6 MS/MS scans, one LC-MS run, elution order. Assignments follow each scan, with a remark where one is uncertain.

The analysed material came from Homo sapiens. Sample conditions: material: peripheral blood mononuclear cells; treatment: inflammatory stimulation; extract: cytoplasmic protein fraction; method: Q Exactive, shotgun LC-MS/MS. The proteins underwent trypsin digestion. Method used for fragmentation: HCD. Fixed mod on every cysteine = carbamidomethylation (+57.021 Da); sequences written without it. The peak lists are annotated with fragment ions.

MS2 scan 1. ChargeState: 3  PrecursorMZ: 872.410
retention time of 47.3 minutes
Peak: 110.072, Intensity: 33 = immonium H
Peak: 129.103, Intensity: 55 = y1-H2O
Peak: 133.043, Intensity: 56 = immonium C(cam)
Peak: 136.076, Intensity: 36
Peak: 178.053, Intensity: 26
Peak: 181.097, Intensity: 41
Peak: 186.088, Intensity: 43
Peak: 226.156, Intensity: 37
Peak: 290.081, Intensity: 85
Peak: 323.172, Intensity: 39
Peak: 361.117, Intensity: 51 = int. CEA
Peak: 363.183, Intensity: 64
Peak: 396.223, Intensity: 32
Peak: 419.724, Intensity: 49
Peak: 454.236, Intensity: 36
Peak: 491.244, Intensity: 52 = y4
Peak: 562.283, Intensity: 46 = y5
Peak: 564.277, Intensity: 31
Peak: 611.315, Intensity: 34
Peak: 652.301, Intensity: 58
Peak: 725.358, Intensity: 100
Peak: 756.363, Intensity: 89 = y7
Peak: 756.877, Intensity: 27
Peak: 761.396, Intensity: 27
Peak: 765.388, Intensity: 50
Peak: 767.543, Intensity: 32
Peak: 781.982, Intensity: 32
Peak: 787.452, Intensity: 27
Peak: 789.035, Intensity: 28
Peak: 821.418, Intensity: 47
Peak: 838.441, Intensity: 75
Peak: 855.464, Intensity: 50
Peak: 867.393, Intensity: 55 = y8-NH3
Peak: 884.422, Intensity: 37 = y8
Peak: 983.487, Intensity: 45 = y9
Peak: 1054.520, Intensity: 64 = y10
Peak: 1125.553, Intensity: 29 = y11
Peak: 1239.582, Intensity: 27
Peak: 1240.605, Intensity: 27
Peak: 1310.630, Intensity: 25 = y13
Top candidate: [Carbamyl]-M[Oxidation]VAAATNNLCEAANAAVQGHASQEK
Est. probability: 90%
Taxon: Homo sapiens

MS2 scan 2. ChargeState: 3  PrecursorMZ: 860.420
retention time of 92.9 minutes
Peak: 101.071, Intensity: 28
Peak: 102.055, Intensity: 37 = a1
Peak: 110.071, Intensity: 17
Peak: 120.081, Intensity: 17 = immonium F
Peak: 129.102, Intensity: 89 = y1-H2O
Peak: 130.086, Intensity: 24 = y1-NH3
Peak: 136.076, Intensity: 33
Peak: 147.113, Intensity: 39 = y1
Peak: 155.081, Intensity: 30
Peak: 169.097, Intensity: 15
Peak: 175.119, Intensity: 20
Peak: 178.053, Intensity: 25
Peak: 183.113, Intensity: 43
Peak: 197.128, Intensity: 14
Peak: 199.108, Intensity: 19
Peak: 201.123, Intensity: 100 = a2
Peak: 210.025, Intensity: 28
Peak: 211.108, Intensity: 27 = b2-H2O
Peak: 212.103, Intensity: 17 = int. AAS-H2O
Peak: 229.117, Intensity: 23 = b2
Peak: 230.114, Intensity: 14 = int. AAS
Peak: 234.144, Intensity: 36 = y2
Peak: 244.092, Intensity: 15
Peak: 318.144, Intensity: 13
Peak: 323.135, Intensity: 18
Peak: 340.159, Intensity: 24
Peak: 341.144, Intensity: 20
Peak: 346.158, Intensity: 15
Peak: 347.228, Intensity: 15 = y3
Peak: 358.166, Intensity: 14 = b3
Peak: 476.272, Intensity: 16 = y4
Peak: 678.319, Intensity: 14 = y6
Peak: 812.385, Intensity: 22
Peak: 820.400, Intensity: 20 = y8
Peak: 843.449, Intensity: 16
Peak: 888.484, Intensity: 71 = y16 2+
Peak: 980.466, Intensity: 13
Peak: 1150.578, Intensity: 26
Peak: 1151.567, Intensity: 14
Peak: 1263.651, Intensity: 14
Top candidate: EVEN[Deamidated]SEDPKFREAVKAASDELSK
Est. probability: 85%
Alternatives: EVENSEDPKFREAVKAASDELSK picked at isotope +1, probability 5%
A deamidated peptide is hard to tell from a heavier isotope of the unmodified one.
Taxon: Homo sapiens

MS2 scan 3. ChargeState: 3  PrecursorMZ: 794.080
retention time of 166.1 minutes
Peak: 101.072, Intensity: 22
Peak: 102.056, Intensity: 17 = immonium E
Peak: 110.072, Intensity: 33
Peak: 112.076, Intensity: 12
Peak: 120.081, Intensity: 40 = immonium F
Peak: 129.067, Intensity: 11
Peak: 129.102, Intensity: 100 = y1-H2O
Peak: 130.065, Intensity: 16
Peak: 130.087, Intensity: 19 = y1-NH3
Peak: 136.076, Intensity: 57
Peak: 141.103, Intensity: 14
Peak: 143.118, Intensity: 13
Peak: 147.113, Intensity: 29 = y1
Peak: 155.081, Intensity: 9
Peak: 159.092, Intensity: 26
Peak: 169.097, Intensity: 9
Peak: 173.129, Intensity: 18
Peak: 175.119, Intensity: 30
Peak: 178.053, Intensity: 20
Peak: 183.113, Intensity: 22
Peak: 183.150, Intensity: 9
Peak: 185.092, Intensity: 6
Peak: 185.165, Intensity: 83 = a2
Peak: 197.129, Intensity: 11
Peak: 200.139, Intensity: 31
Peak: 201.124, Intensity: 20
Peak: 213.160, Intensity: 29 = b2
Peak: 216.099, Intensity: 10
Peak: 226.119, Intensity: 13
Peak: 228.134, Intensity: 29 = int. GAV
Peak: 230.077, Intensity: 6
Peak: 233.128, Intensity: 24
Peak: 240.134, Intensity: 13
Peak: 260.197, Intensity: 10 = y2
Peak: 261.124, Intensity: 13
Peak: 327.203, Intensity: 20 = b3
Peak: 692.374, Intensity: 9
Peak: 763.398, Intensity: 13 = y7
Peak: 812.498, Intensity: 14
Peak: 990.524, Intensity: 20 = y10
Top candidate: VINLNDNTFTEKGAVAMAETLK picked at isotope +1
Est. probability: 85%
Taxon: Homo sapiens

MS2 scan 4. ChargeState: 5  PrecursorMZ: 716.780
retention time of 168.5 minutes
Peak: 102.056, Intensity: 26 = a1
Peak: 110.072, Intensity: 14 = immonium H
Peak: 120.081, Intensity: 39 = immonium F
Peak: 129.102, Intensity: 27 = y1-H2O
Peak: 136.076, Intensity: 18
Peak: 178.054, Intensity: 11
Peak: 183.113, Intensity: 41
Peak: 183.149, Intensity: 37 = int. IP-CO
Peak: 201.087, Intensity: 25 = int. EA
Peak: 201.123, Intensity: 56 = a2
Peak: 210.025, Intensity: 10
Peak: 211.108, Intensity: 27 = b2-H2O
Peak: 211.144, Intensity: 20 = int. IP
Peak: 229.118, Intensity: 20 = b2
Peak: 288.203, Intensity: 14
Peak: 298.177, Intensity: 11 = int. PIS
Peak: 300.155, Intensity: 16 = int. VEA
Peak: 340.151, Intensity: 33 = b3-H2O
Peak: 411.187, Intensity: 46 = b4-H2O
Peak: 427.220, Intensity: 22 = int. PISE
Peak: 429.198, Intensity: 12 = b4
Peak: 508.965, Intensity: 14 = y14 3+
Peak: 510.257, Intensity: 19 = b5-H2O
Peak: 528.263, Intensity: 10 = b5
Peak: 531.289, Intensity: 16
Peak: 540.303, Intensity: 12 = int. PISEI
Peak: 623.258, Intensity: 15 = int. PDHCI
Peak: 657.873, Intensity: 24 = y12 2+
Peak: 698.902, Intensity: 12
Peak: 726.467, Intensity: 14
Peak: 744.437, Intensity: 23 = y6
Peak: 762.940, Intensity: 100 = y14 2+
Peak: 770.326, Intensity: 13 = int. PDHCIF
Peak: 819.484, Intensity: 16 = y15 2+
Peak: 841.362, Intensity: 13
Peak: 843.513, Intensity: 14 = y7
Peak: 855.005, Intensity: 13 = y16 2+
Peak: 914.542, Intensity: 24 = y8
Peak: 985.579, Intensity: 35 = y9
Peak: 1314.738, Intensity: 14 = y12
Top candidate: EVEAVIPDHCIFASNTSALPISEIAAVSKRPEK picked at isotope +1
Est. probability: 85%
Taxon: Homo sapiens

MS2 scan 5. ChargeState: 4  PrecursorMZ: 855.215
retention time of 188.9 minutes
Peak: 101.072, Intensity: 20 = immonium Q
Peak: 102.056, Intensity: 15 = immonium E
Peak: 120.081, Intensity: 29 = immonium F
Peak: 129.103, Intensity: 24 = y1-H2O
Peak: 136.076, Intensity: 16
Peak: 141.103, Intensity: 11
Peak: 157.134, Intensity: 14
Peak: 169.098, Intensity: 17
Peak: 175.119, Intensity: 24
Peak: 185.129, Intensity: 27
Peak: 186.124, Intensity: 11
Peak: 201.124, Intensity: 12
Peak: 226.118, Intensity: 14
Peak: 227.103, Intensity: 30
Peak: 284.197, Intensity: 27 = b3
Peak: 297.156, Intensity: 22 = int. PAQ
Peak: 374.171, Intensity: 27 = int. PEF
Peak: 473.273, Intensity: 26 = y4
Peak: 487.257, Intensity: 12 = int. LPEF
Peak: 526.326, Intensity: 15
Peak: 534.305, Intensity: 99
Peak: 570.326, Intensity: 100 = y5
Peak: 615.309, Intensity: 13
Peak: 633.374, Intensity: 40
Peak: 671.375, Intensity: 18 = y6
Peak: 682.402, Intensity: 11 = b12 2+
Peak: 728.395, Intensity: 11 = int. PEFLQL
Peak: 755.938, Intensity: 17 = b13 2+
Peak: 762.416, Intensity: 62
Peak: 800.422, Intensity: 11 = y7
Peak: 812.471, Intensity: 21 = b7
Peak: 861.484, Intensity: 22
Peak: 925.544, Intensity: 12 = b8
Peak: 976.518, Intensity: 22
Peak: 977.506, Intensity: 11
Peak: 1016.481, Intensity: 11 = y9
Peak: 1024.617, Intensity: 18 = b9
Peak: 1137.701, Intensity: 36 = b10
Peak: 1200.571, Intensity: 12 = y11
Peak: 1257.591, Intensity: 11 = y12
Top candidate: GLLRKEDLVLPEFLQLPAQGPSSEETPPQTK
Est. probability: 90%
Taxon: Homo sapiens

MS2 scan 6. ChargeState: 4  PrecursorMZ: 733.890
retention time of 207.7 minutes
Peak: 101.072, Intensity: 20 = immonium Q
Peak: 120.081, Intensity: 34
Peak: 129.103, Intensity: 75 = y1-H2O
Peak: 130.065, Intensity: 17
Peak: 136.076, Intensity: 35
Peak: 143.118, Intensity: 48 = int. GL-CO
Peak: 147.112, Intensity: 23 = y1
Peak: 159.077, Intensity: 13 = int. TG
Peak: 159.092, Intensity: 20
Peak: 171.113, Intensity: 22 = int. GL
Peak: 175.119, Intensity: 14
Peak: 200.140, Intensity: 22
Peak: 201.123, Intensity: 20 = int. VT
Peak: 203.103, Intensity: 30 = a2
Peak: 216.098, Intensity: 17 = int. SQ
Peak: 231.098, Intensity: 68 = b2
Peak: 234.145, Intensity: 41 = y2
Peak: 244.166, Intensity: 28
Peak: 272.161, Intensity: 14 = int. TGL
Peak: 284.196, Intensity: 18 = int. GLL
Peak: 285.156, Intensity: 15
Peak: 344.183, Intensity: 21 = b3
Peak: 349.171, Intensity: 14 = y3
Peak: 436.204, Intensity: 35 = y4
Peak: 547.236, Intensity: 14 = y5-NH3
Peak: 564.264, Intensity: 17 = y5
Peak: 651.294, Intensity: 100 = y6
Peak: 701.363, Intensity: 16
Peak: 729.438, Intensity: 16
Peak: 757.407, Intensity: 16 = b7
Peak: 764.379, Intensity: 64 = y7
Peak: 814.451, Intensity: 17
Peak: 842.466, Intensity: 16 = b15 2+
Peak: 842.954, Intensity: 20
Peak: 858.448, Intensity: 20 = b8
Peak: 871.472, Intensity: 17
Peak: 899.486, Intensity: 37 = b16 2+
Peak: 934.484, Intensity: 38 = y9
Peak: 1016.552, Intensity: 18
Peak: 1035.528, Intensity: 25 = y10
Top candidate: TELADKVTKLQVELDNVTGLLSQSDSK picked at isotope +1
Est. probability: 30%
Alternatives: TELADKVTKLQ[Deamidated]VELDNVTGLLSQSDSK, probability 30%; TELADKVTKLQVELDN[Deamidated]VTGLLSQSDSK, probability 25%
Taxon: Homo sapiens